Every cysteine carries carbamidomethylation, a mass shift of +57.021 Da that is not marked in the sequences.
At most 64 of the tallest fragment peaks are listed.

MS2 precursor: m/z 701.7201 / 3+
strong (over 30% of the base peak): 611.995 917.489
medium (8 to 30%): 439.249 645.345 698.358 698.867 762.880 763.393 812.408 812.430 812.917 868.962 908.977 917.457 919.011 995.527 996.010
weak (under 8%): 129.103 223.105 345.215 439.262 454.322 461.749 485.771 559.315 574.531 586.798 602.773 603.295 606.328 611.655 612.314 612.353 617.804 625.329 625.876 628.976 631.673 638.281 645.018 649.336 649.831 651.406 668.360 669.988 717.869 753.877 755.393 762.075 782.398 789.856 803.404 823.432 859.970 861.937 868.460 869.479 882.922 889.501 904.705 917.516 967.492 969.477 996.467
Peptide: LGVPLVEVITDHRDVDTPK (99%)
Mods: none
Formula: C93H155N25O30
Calculated mass: 2102.1372 Da
Matched intensity: 50%
Bond coverage: 10 of 18
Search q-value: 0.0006
Protein match: Glutamyl-tRNA(Gln) amidotransferase subunit E (gatE, A0ABY6HRA0)
Location: 191-209
Residues the ladder does not order: V8-D11, H12-D14, V15-D16, T17-K19
Identified fragments: 129.103 is y1-H2O; 345.215 is y3; 559.315 is y5; 611.995 is y16+++; 645.018 is y17+++; 651.406 is int(PLVEVI); 698.358 is y12++; 753.877 is y13-H2O++; 762.880 is y13++; 803.404 is y14-H2O++; 812.430 is y14++; 859.970 is y15-H2O++; 868.962 is y15++; 908.977 is y16-NH3++; 917.489 is y16++; 967.492 is y8; 995.527 is y18++

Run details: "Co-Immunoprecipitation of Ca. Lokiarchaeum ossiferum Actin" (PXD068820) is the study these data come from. Derived from Candidatus Lokiarchaeum ossiferum. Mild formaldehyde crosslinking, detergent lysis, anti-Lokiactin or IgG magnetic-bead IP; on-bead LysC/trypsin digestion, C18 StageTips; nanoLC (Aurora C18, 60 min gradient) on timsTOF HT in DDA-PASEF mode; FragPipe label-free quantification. Sample conditions: material: formaldehyde-crosslinked cell lysate; treatment: anti-Lokiactin antibody pull-down; extract: immunoprecipitation, on-bead digest. The digestion used trypsin. Spectra from timsTOF HT.